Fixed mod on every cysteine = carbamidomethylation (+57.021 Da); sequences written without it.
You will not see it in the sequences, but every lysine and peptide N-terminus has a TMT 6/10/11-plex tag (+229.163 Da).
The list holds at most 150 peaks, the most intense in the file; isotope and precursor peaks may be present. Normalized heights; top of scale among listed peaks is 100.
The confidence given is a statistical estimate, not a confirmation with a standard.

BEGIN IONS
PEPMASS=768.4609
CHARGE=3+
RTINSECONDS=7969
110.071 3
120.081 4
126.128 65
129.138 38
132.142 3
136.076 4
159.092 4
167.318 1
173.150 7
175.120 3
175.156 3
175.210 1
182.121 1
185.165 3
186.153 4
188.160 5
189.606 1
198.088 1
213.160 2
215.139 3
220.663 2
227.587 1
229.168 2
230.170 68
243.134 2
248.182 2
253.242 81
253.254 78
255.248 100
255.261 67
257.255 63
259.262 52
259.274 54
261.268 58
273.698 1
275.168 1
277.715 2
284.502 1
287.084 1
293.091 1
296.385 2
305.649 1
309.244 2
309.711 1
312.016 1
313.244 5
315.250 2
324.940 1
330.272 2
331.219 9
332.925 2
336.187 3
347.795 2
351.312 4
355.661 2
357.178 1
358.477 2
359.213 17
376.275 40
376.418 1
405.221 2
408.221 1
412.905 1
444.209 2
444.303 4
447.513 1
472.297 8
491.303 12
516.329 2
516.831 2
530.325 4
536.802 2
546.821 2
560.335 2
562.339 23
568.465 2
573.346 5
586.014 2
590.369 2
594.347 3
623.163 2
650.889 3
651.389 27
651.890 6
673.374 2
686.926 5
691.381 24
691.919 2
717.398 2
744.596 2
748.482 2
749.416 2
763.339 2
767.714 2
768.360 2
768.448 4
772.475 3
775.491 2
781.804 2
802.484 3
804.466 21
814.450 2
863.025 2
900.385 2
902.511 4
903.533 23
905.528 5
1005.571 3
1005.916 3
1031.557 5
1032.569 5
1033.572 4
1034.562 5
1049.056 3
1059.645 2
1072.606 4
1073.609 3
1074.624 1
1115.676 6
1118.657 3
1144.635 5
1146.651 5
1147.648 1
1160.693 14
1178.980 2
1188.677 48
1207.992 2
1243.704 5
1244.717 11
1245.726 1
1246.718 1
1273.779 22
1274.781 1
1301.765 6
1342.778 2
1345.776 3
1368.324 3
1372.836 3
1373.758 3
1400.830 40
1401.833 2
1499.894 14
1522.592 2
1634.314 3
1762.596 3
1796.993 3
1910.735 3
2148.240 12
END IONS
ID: ELTKEELVVIEADK, probability 99%
Modifications: only the fixed ones
Monoisotopic mass: 2302.3604 Da
Precursor mass error: +0.2 ppm
Bond coverage: 13 of 13
Residues whose order the peaks leave open: none
Explained peaks: 126.128 is reporter, 129.138 is reporter, 230.170 is whole tag, 331.219 is a1, 359.213 is b1, 376.275 is y1, 444.303 is a2, 472.297 is b2, 491.303 is y2, 530.325 is b5++, 562.339 is y3, 573.346 is b3, 651.389 is b7++, 651.890 is b7++ isotope, 673.374 is y4-H2O, 691.381 is y4, 691.919 is b8-H2O++, 717.398 is internal-TKEE, 804.466 is y5, 903.533 is y6, 1059.645 is b5, 1115.676 is y8, 1160.693 is a6, 1188.677 is b6, 1244.717 is y9, 1245.726 is y9 isotope, 1273.779 is a7, 1274.781 is a7 isotope, 1301.765 is b7, 1372.836 is a8, 1373.758 is y10, 1400.830 is b8, 1401.833 is b8 isotope, 1499.894 is b9

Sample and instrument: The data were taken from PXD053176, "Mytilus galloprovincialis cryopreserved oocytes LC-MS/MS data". Organism: Mytilus galloprovincialis. Experimental condition: material: oocytes; multiplexed conditions: seawater control, DMSO 1.5 M, ethylene glycol 1.5 M, each cryoprotectant with flash freezing or monitored slow freezing; fraction: 4. Cleavage enzyme: trypsin. Instrument for these spectra: LTQ Orbitrap Elite.